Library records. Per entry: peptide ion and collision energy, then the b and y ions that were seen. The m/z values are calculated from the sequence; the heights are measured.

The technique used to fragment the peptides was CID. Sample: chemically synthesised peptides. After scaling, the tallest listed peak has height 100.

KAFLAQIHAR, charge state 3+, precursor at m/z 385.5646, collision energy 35
    <p m="175.119" h="18"/> <y1>
    <p m="192.111" h="15"/> <y3²⁺>
    <p m="200.139" h="5"/> <b2>
    <p m="246.156" h="20"/> <y2>
    <p m="248.653" h="9"/> <y4²⁺>
    <p m="266.168" h="2"/> <b5²⁺>
    <p m="312.682" h="3"/> <y5²⁺>
    <p m="330.197" h="10"/> <b6²⁺>
    <p m="347.208" h="4"/> <b3>
    <p m="348.201" h="23"/> <y6²⁺>
    <p m="404.743" h="22"/> <y7²⁺>
    <p m="455.269" h="4"/> <b8²⁺>
    <p m="460.292" h="9"/> <b4>
    <p m="478.277" h="60"/> <y8²⁺>
    <p m="490.787" h="2"/> <b9²⁺>
    <p m="496.299" h="38"/> <y4>
    <p m="513.796" h="100"/> <y9²⁺>
    <p m="531.329" h="15"/> <b5>
    <p m="624.358" h="16"/> <y5>
    <p m="659.388" h="12"/> <b6>
    <p m="695.395" h="21"/> <y6>
    <p m="772.472" h="3"/> <b7>
    <p m="808.479" h="7"/> <y7>

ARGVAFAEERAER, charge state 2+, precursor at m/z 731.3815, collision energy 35
    <p m="375.199" h="8"/> <y3>
    <p m="504.249" h="8"/> <y8²⁺>
    <p m="531.300" h="15"/> <y4>
    <p m="544.286" h="12"/> <b10²⁺>
    <p m="579.804" h="8"/> <b11²⁺>
    <p m="589.302" h="4"/> <y10²⁺>
    <p m="602.341" h="4"/> <b6>
    <p m="617.812" h="15"/> <y11²⁺>
    <p m="644.326" h="100"/> <b12²⁺>
    <p m="660.342" h="31"/> <y5>
    <p m="673.378" h="4"/> <b7>
    <p m="802.421" h="58"/> <b8>
    <p m="931.463" h="38"/> <b9>
    <p m="1078.528" h="8"/> <y9>
    <p m="1158.601" h="19"/> <b11>
    <p m="1234.617" h="8"/> <y11>
    <p m="1287.644" h="62"/> <b12>

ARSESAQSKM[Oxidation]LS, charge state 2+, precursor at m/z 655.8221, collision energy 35
    <p m="366.169" h="12"/> <y3>
    <p m="444.220" h="9"/> <b4>
    <p m="494.264" h="6"/> <y4>
    <p m="531.252" h="6"/> <b5>
    <p m="546.759" h="33"/> <b10²⁺>
    <p m="581.296" h="15"/> <y5>
    <p m="602.289" h="21"/> <b6>
    <p m="603.301" h="100"/> <b11²⁺>
    <p m="730.348" h="48"/> <b7>
    <p m="817.380" h="21"/> <b8>
    <p m="867.424" h="12"/> <y8>
    <p m="945.475" h="88"/> <b9>

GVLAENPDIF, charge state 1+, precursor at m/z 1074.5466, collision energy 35
    <p m="470.261" h="2"/> <b5>
    <p m="491.250" h="10"/> <y4>
    <p m="584.304" h="10"/> <b6>
    <p m="605.293" h="9"/> <y5>
    <p m="681.357" h="1"/> <b7>
    <p m="734.336" h="2"/> <y6>
    <p m="796.384" h="6"/> <b8>
    <p m="805.373" h="3"/> <y7>
    <p m="909.468" h="100"/> <b9>
    <p m="918.457" h="7"/> <y8>

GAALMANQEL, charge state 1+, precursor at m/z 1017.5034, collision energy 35
    <p m="389.203" h="3"/> <y3>
    <p m="444.228" h="4"/> <b5>
    <p m="503.246" h="13"/> <y4>
    <p m="515.265" h="13"/> <b6>
    <p m="574.283" h="20"/> <y5>
    <p m="629.308" h="11"/> <b7>
    <p m="705.324" h="27"/> <y6>
    <p m="757.366" h="53"/> <b8>
    <p m="818.408" h="22"/> <y7>
    <p m="886.409" h="100"/> <b9>
    <p m="889.445" h="18"/> <y8>

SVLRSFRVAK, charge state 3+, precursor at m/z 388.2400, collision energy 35
    <p m="147.113" h="4"/> <y1>
    <p m="159.113" h="27"/> <y3²⁺>
    <p m="187.108" h="5"/> <b2>
    <p m="317.218" h="1"/> <y3>
    <p m="354.214" h="1"/> <y6²⁺>
    <p m="423.751" h="8"/> <b7²⁺>
    <p m="432.264" h="2"/> <y7²⁺>
    <p m="456.293" h="1"/> <b4>
    <p m="473.319" h="6"/> <y4>
    <p m="488.806" h="100"/> <y8²⁺>
    <p m="508.804" h="29"/> <b9²⁺>
    <p m="538.340" h="10"/> <y9²⁺>

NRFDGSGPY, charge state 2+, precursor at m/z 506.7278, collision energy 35
    <p m="182.081" h="2"/> <y1>
    <p m="271.151" h="15"/> <b2>
    <p m="279.134" h="85"/> <y2>
    <p m="336.155" h="46"/> <y3>
    <p m="339.154" h="16"/> <b6²⁺>
    <p m="367.664" h="3"/> <b7²⁺>
    <p m="416.191" h="40"/> <b8²⁺>
    <p m="418.220" h="11"/> <b3>
    <p m="423.187" h="12"/> <y4>
    <p m="449.706" h="45"/> <y8²⁺>
    <p m="480.209" h="24"/> <y5>
    <p m="533.247" h="19"/> <b4>
    <p m="590.268" h="12"/> <b5>
    <p m="595.236" h="8"/> <y6>
    <p m="677.300" h="57"/> <b6>
    <p m="734.322" h="100"/> <b7>
    <p m="742.304" h="19"/> <y7>
    <p m="898.405" h="6"/> <y8>

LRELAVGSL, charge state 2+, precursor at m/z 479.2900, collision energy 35
    <p m="219.134" h="17"/> <y2>
    <p m="270.192" h="3"/> <b2>
    <p m="276.155" h="33"/> <y3>
    <p m="370.227" h="3"/> <b7²⁺>
    <p m="375.224" h="30"/> <y4>
    <p m="399.235" h="31"/> <b3>
    <p m="413.743" h="66"/> <b8²⁺>
    <p m="422.748" h="20"/> <y8²⁺>
    <p m="446.261" h="11"/> <y5>
    <p m="512.319" h="11"/> <b4>
    <p m="583.356" h="47"/> <b5>
    <p m="682.425" h="100"/> <b6>
    <p m="688.388" h="5"/> <y7>
    <p m="739.446" h="27"/> <b7>
    <p m="826.478" h="41"/> <b8>
    <p m="844.489" h="3"/> <y8>